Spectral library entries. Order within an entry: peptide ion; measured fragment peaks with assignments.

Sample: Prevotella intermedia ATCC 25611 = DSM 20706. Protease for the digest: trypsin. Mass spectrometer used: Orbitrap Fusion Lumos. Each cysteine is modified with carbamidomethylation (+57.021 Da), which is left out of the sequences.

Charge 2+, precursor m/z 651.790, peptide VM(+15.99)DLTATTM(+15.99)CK
Masse 101.0944, Int. 3
Masse 108.3205, Int. 3
Masse 110.0712, Int. 4
Masse 128.3159, Int. 3
Masse 129.1019, Int. 11 y1-H2O
Masse 132.9890, Int. 3
Masse 133.0428, Int. 3 imm C(cam)
Masse 138.3630, Int. 4
Masse 147.1126, Int. 8 y1
Masse 155.1177, Int. 13
Masse 163.8871, Int. 4
Masse 166.0860, Int. 100
Masse 172.2350, Int. 4
Masse 178.2432, Int. 7
Masse 183.1125, Int. 15 b2-CH4SO
Masse 199.1805, Int. 6
Masse 200.2516, Int. 4
Masse 201.1236, Int. 6
Masse 201.8443, Int. 4
Masse 211.1748, Int. 5
Masse 230.0843, Int. 17
Masse 247.1110, Int. 45 b2
Masse 263.0694, Int. 29 internal M(+15.99)D
Masse 298.1398, Int. 7 b3-CH4SO
Masse 307.1435, Int. 21 y2
Masse 312.1549, Int. 6
Masse 338.1828, Int. 11
Masse 348.1608, Int. 4
Masse 362.1382, Int. 94 b3
Masse 376.1533, Int. 19 internal M(+15.99)DL
Masse 377.1912, Int. 9
Masse 388.5037, Int. 4
Masse 390.1795, Int. 6 y3-CH4SO
Masse 447.2273, Int. 15 a4
Masse 454.1793, Int. 20 y3
Masse 459.1895, Int. 5
Masse 475.2234, Int. 5 b4
Masse 491.2270, Int. 9 y4-CH4SO
Masse 555.2286, Int. 16 y4
Masse 561.7823, Int. 7
Masse 567.2820, Int. 6
Masse 570.2599, Int. 5
Masse 571.7684, Int. 5
Masse 587.7910, Int. 7
Masse 592.2758, Int. 14 y5-CH4SO
Masse 594.2770, Int. 5
Masse 610.2888, Int. 4
Masse 610.7853, Int. 8
Masse 619.2941, Int. 47
Masse 656.2744, Int. 34 y5
Masse 663.3134, Int. 26 y6-CH4SO
Masse 709.3047, Int. 5 y6-H2O
Masse 727.3121, Int. 42 y6
Masse 764.3605, Int. 44 y7-CH4SO
Masse 828.3591, Int. 71 y7
Masse 877.4462, Int. 13 y8-CH4SO
Masse 941.4429, Int. 16 y8
Masse 974.4686, Int. 6
Masse 986.1185, Int. 5
Masse 992.4722, Int. 56 y9-CH4SO
Masse 1056.4697, Int. 58 y9
Masse 1077.4734, Int. 6
Masse 1203.4889, Int. 5
Masse 1262.1211, Int. 5
Assignment confidence: secure

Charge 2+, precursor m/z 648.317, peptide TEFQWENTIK
Masse 101.0705, Int. 9 imm Q
Masse 102.0546, Int. 7 imm E
Masse 110.0709, Int. 12
Masse 120.0804, Int. 67 imm F
Masse 129.1019, Int. 46 y1-H2O
Masse 130.0859, Int. 14 y1-NH3
Masse 136.0753, Int. 17
Masse 140.0702, Int. 9
Masse 147.1125, Int. 22 y1
Masse 159.0761, Int. 6
Masse 159.0913, Int. 6 imm W
Masse 165.1019, Int. 21
Masse 168.0652, Int. 14
Masse 173.0921, Int. 4
Masse 175.1188, Int. 14
Masse 183.1126, Int. 3
Masse 185.0919, Int. 13
Masse 185.1279, Int. 4
Masse 187.0708, Int. 4
Masse 197.1281, Int. 3 internal TI-H2O
Masse 201.1231, Int. 9
Masse 203.1023, Int. 100 a2
Masse 213.0865, Int. 5 b2-H2O
Masse 215.1386, Int. 4 internal TI
Masse 216.0978, Int. 4 internal NT
Masse 226.1180, Int. 4
Masse 229.1179, Int. 8
Masse 231.0973, Int. 96 b2
Masse 231.1115, Int. 4
Masse 248.1392, Int. 4 internal FQ-CO
Masse 249.1230, Int. 4
Masse 249.1599, Int. 3
Masse 251.1503, Int. 3
Masse 259.1074, Int. 11
Masse 260.1967, Int. 10 y2
Masse 276.1342, Int. 28 internal FQ
Masse 316.1292, Int. 6 internal WE
Masse 327.1296, Int. 6
Masse 360.1557, Int. 6 b3-H2O
Masse 361.2445, Int. 6 y3
Masse 378.1662, Int. 10 b3
Masse 387.1661, Int. 5
Masse 395.1926, Int. 4
Masse 430.1706, Int. 4 internal WEN
Masse 450.7323, Int. 6 y7-H2O++
Masse 458.2606, Int. 4 y4-NH3
Masse 462.2115, Int. 5 internal FQW
Masse 475.2874, Int. 26 y4
Masse 513.2087, Int. 5
Masse 531.2188, Int. 6 internal WENT
Masse 586.3170, Int. 5 y5-H2O
Masse 591.2545, Int. 4 internal EFQW
Masse 604.3297, Int. 30 y5
Masse 624.2400, Int. 5
Masse 641.2679, Int. 3
Masse 642.2513, Int. 6
Masse 773.3857, Int. 5 y6-NH3
Masse 790.4082, Int. 98 y6
Masse 894.4164, Int. 4
Masse 900.4573, Int. 7 y7-H2O
Masse 901.4399, Int. 32 y7-NH3
Masse 918.4670, Int. 27 y7
Masse 1030.5001, Int. 5
Masse 1065.5344, Int. 53 y8
Assignment confidence: secure

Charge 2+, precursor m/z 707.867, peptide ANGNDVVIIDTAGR
Masse 101.0705, Int. 5
Masse 110.0708, Int. 19
Masse 120.0803, Int. 8
Masse 129.1018, Int. 21
Masse 130.0859, Int. 6
Masse 136.0753, Int. 13
Masse 141.0654, Int. 8
Masse 147.1124, Int. 10
Masse 154.0494, Int. 9
Masse 158.0919, Int. 6 a2
Masse 169.0603, Int. 6 b2-NH3
Masse 175.1185, Int. 12 y1
Masse 186.0870, Int. 16 b2
Masse 186.1233, Int. 5
Masse 199.1802, Int. 5
Masse 221.1030, Int. 7
Masse 225.0979, Int. 4 b3-H2O
Masse 234.1445, Int. 8
Masse 235.0744, Int. 9
Masse 243.1084, Int. 4 b3
Masse 249.0980, Int. 11
Masse 267.1086, Int. 14
Masse 287.0984, Int. 9 internal GND
Masse 295.1035, Int. 7
Masse 303.1773, Int. 5 y3
Masse 318.1115, Int. 5
Masse 340.1252, Int. 4 b4-NH3
Masse 349.1502, Int. 5
Masse 384.1153, Int. 5
Masse 401.1414, Int. 6 internal NGND
Masse 404.2251, Int. 36 y4
Masse 420.1148, Int. 6
Masse 437.1411, Int. 7
Masse 438.1264, Int. 6
Masse 454.1680, Int. 7 b5-H2O
Masse 455.1520, Int. 19 b5-NH3
Masse 472.1786, Int. 5 b5
Masse 491.1897, Int. 5
Masse 509.1990, Int. 14
Masse 519.2525, Int. 22 y5
Masse 526.2251, Int. 11
Masse 537.1950, Int. 7
Masse 554.2205, Int. 12 b6-NH3
Masse 574.3682, Int. 4
Masse 632.3360, Int. 44 y6
Masse 644.3239, Int. 8
Masse 653.2888, Int. 4 b7-NH3
Masse 686.4184, Int. 5
Masse 745.4199, Int. 84 y7
Masse 772.3838, Int. 4
Masse 833.4866, Int. 6
Masse 844.4882, Int. 100 y8
Masse 885.4675, Int. 6
Masse 915.4777, Int. 4
Masse 916.4807, Int. 5
Masse 943.5558, Int. 28 y9
Masse 947.5308, Int. 6
Masse 948.5297, Int. 6
Masse 956.5038, Int. 7
Masse 980.4804, Int. 6
Masse 1058.5835, Int. 20 y10
Masse 1149.5929, Int. 8
Masse 1172.6261, Int. 9 y11
Masse 1229.6478, Int. 11 y12
Assignment confidence: secure